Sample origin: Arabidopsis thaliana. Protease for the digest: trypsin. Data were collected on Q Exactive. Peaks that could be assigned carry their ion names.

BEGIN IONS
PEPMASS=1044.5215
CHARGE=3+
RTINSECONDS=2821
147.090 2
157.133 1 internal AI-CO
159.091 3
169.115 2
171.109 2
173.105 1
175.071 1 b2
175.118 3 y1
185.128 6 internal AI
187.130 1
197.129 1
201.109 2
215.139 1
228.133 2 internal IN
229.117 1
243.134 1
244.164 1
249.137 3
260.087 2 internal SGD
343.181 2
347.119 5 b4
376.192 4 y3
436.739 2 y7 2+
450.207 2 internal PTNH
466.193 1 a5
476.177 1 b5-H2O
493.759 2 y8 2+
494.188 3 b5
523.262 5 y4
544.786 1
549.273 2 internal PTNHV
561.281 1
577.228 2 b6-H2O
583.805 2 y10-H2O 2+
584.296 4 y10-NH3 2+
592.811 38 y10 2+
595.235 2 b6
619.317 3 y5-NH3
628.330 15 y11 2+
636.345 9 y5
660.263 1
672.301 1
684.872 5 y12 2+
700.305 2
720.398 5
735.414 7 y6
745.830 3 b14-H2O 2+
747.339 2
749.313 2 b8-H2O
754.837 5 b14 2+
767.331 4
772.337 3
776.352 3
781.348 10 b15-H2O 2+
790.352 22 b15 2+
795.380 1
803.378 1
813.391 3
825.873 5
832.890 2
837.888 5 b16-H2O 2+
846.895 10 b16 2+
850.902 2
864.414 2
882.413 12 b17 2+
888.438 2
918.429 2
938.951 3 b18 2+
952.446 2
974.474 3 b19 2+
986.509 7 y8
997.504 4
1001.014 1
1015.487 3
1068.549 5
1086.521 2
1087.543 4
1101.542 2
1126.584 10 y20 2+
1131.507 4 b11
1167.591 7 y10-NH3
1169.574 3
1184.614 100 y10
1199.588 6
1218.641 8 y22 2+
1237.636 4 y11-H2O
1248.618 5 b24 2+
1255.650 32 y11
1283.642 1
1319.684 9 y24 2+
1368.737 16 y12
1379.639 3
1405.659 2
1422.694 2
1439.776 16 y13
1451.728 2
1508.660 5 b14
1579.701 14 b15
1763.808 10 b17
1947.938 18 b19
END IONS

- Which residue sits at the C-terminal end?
  That is arginine (R).

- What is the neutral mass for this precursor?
  Neutral mass = 3 × (m/z − 1.00728) = 3130.543 Da.

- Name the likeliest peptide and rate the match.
  SSGDFTTAINHFTEAIALAPTNHVLFSNR
Probability: 99%
Could also be: nothing close

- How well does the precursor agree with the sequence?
  The deviation from the calculated m/z of 1044.5230 is -1.4 ppm.

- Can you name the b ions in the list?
  b2, b4, b5, b6, b11, b14, b15, b16, b17, b18, b19 and b24.

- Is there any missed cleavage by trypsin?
  There are none.

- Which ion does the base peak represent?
  The peak at m/z 1184.614 belongs to y10, i.e. the last 10 residues (PTNHVLFSNR), charge 1+.